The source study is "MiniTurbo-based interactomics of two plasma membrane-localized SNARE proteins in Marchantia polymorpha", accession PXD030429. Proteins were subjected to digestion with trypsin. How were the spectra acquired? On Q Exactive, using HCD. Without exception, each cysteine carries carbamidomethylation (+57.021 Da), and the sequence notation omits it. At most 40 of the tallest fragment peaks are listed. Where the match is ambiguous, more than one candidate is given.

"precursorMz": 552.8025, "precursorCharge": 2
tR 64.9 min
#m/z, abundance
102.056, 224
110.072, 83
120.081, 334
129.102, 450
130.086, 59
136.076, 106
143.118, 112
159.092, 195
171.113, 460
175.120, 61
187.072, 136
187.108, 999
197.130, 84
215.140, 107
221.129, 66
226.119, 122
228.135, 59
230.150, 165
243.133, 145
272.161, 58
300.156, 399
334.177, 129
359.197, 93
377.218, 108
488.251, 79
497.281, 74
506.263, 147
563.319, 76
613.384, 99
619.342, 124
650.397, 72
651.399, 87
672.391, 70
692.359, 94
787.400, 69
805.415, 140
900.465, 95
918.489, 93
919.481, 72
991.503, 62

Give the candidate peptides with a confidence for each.
LGELETKFPA
Confidence in the match: 0.99

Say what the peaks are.
102.056 immonium E | 120.081 immonium F | 143.118 a2 | 171.113 b2 | 187.072 internal GE | 187.108 y2 | 215.140 internal EL-CO | 230.150 internal TK | 243.133 internal EL | 272.161 a3 | 300.156 b3 | 334.177 y3 | 377.218 internal TKF | 506.263 internal ETKF | 563.319 y5 | 692.359 y6 | 918.489 b8 | 991.503 y9